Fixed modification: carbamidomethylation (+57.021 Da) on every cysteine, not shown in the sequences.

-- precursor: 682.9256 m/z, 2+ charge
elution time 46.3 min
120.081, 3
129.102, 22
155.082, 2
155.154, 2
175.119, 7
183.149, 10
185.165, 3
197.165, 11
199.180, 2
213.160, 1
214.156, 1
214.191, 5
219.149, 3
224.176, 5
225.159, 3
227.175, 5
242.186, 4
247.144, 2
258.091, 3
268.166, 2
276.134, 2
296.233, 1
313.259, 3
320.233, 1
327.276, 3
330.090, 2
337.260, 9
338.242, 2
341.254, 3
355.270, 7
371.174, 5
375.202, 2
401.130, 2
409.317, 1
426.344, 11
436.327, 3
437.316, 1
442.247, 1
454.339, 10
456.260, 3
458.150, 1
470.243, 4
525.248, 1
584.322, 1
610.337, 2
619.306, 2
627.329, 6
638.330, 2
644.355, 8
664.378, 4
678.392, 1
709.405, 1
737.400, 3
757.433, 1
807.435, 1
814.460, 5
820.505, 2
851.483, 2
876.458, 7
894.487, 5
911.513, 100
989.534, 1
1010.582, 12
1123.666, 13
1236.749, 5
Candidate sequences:
- KLLVPGLPCLVR | near certain
Molecular formula: C63H113N17O14S | Theoretical neutral mass: 1363.8374 Da | Mass error: -0.5 ppm | Intensity explained: 72% | Backbone bonds with an ion: 8 of 11
Fragment matches: 155.082: int PG; 175.119: y1; 185.165: int LV-CO; 199.180: int LL-CO; 213.160: int LV; 214.191: a2; 224.176: b2-H2O; 225.159: b2-NH3; 227.175: int LL; 242.186: b2; 258.091: int PC; 268.166: int PGL; 327.276: a3; 337.260: b3-H2O; 338.242: b3-NH3; 355.270: b3; 371.174: int LPC; 426.344: a4; 436.327: b4-H2O; 437.316: b4-NH3; 454.339: b4; 456.260: y8++; 470.243: int PCLV; 525.248: int PGLPC; 627.329: y5-NH3; 638.330: int PGLPCL; 644.355: y5; 757.433: y6; 814.460: y7; 894.487: y8-NH3; 911.513: y8; 1010.582: y9; 1123.666: y10; 1236.749: y11

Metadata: Fragmentation | HCD. No biological sample was used; the peptides were synthesised.